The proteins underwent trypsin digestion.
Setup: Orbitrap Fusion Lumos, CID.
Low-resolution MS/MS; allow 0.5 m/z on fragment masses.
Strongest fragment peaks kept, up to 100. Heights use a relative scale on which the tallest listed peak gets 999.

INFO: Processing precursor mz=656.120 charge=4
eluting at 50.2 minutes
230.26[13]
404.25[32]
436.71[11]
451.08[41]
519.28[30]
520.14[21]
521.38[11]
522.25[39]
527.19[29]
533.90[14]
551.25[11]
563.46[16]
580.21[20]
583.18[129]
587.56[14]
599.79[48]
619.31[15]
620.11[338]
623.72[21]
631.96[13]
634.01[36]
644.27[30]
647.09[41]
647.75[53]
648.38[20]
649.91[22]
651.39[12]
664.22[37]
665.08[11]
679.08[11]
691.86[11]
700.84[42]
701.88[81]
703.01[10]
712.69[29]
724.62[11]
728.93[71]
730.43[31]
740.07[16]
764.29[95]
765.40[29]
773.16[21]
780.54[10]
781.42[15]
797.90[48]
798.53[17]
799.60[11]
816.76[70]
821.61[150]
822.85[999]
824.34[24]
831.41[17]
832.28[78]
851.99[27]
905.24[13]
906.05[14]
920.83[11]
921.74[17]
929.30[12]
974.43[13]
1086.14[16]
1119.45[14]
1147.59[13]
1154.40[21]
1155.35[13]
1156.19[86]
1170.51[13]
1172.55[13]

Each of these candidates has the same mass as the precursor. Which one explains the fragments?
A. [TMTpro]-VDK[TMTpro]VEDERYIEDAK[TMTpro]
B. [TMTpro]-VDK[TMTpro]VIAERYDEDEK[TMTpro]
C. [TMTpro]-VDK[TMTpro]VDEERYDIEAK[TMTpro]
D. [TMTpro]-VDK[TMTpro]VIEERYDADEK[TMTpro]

C, which is [TMTpro]-VDK[TMTpro]VDEERYDIEAK[TMTpro]. The matched b and y ions number 16 for A, 10 for B, 21 for C and 11 for D.

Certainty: 99%
Labelled peaks: 404.25: b1; 451.08: y1; 519.28: b2; 522.25: y2; 583.18: b5²⁺; 599.79: y7²⁺; 620.11: b10³⁺; 647.75: b6²⁺; 664.22: y8²⁺; 701.88: y12³⁺; 728.93: y9²⁺; 764.29: y4; 765.40: y4 M+1